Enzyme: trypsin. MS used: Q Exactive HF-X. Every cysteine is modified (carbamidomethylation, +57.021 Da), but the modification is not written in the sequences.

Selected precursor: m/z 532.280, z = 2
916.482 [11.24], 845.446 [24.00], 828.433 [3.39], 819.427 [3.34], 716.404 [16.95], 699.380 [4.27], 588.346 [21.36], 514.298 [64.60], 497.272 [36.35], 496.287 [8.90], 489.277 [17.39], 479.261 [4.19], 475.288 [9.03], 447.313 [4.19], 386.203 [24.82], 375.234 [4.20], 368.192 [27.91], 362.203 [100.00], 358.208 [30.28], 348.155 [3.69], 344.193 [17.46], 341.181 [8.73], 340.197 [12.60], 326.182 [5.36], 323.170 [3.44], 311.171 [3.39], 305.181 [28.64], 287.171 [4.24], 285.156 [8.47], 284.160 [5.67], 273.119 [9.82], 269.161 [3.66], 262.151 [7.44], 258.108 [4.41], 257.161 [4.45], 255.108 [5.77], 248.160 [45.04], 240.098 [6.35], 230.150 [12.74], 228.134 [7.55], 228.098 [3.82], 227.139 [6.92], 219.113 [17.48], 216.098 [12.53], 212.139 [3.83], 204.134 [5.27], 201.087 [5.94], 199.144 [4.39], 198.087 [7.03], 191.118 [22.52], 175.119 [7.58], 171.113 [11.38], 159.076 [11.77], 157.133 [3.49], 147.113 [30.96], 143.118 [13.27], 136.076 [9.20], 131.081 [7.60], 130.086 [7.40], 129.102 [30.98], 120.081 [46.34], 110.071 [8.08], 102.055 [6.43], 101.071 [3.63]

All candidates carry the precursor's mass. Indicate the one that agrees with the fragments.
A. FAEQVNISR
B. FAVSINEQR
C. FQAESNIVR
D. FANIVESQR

Answer: A
Looking at matched b and y ions, we get 10 for A, 4 for B, 3 for C and 4 for D.

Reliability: confident
Fragment annotation: 175.119 -> y1, 262.151 -> y2, 375.234 -> y3, 489.277 -> y4, 588.346 -> y5, 716.404 -> y6, 845.446 -> y7, 916.482 -> y8, 219.113 -> b2, 348.155 -> b3, 358.208 -> y3-NH3, 699.380 -> y6-NH3, 191.118 -> a2, 101.071 -> imm Q, 102.055 -> imm E, 120.081 -> imm F